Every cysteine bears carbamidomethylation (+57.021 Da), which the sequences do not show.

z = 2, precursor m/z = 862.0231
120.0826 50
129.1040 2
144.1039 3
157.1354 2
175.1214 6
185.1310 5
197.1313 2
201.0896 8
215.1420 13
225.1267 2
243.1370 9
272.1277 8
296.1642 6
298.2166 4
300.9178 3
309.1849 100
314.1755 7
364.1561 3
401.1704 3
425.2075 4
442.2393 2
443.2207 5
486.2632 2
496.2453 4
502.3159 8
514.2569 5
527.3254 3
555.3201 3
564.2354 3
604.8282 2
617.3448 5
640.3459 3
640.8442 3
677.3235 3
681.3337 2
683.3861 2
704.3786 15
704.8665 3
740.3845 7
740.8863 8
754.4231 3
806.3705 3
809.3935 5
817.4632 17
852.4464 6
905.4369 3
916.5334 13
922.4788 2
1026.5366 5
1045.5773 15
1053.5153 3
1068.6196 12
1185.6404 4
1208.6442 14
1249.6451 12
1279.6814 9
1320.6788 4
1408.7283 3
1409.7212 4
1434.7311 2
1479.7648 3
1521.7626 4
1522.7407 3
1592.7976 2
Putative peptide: ALIQTKPLVSGPLETR
Assignment confidence: 0.90
Competing matches: none
Modifications: none | Formula: C77H135N21O23 | Cleavages seen: 5 of 15 | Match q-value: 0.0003 | Protein's organism: Carnobacterium maltaromaticum | Order taken from the database: A1-L2, Q4-T5, P7-T15
What each peak is: [(157.1354, "a2"), (175.1214, "y1"), (185.1310, "b2"), (298.2166, "b3"), (527.3254, "b5"), (1068.6196, "y10")]
Another precursor seems to contribute: EIAEAYEVLSDAQKR (2+), giving b2 243.1370, b3 314.1755, b4 443.2207, y4 502.3159, b5 514.2569, y5 617.3448, b6 677.3235, y6 704.3786, b7 806.3705, y7 817.4632, b8 905.4369, y8 916.5334, y9 1045.5773, y10 1208.6442, y11 1279.6814, y12 1408.7283, y13 1479.7648

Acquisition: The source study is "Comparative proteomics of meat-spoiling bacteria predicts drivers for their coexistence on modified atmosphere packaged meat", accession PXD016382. Sample details: material: bacterial cells; medium: meat simulation medium; time: exponential growth phase. Enzymatic digestion was performed using trypsin. Tandem mass spectra were obtained on Q Exactive HF-X by means of HCD fragmentation.